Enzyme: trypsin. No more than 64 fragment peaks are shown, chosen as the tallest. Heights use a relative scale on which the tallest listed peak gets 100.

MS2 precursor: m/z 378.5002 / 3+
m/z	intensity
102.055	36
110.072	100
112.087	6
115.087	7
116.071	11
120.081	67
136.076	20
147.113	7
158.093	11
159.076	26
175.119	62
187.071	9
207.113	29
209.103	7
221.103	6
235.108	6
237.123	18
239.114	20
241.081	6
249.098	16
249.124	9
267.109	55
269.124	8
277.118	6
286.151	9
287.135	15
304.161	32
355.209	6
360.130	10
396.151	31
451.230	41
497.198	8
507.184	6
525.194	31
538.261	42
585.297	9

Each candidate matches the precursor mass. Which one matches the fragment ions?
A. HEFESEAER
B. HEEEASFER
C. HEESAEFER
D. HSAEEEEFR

Selected: B, HEEEASFER. Count the b and y ions that match: 3 for A, 7 for B, 5 for C and 2 for D.

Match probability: 99%
Assignments:
102.055 → immonium E
110.072 → immonium H
112.087 → immonium R-NH3
120.081 → immonium F
158.093 → y1-NH3
159.076 → internal AS
175.119 → y1
207.113 → internal SF-CO
235.108 → internal SF
239.114 → a2
249.098 → b2-H2O
249.124 → internal FE-CO
267.109 → b2
277.118 → internal FE
286.151 → y2-H2O
287.135 → y2-NH3
304.161 → y2
396.151 → b3
451.230 → y3
497.198 → a4
507.184 → b4-H2O
525.194 → b4
538.261 → y4